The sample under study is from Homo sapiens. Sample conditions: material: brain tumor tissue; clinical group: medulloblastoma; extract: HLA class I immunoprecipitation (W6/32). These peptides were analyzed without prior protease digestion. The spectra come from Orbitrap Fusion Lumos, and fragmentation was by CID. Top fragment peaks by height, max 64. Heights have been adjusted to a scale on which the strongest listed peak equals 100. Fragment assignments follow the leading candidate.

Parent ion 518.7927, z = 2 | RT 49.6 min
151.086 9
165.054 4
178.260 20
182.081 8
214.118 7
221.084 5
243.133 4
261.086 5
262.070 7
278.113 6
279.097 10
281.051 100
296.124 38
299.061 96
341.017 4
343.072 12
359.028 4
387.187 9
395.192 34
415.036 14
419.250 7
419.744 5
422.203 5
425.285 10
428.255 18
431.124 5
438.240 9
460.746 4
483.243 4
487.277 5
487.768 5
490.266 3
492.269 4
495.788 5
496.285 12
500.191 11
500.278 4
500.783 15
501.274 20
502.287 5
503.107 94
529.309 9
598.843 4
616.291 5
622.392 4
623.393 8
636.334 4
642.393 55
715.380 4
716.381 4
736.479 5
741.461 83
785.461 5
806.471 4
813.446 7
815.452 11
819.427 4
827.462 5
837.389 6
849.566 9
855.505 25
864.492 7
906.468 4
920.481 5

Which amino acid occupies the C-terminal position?
Y, tyrosine.

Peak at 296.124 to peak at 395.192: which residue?
That is a gap of 99.068, so it matches valine (V) (residue mass 99.068).

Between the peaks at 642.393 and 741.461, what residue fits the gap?
A gap of 99.068 fits valine (V), residue mass 99.068.

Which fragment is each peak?
y1 +Y (182.08), y2 +N (296.12), y3 +V (395.19), y7 (864.49), b5 (529.31), b6 +L (642.39), b7 +V (741.46), b8 +N (855.51), b8^2 (428.26), y2-H2O (278.11), y2-NH3 (279.10), y4-H2O (490.27), b8-H2O^2 (419.25), b8-NH3^2 (419.74)

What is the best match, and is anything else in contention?
ATSRLLVNY (confidence 99%)

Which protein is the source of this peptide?
Galactocerebrosidase (GALC, P54803), residues 66 to 74.

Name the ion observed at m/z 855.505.
m/z 855.505 corresponds to b8, i.e. the first 8 residues (ATSRLLVN), charge 1+.